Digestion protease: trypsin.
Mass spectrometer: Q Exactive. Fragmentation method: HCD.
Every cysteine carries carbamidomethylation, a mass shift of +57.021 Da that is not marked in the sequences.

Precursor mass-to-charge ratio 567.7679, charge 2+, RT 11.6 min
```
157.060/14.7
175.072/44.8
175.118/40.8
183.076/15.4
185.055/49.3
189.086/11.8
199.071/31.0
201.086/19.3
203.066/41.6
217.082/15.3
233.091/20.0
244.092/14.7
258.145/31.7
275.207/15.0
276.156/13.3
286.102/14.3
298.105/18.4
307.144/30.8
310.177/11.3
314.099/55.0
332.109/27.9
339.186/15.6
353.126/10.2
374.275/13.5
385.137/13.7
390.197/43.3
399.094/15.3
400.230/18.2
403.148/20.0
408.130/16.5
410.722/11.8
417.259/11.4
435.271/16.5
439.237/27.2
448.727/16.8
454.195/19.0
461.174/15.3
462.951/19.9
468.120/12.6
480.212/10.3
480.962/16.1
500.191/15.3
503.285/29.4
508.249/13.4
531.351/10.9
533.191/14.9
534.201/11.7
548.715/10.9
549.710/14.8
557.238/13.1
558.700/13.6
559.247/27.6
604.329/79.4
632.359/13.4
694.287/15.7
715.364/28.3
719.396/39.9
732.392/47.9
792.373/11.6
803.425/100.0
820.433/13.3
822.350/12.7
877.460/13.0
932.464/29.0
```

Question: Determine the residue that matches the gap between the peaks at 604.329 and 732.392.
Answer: The peaks are 128.063 apart, matching glutamine (Q) with residue mass 128.059.

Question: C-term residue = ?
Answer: K = lysine.

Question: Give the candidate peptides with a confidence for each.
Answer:
1. DSEAQTLNEK (high)

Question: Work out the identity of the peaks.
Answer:
ion	m/z
y7	803.425
y5	604.329
b3-H2O	314.099
b2-H2O	185.055
y6	732.392
a2	175.072
y3	390.197
b2	203.066
y2-H2O	258.145
int(SE-H2O)	199.071
y4	503.285
y8	932.464
y6-NH3	715.364
b3	332.109
p-NH3++	559.247
b4	403.148
int(EA)	201.086
int(EA-H2O)	183.076
int(SE)	217.082
int(NE)	244.092
b4-H2O	385.137
y2	276.156
int(SE-CO)	189.086

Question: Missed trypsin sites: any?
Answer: Zero missed sites.

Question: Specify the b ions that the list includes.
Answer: b2, b3 and b4.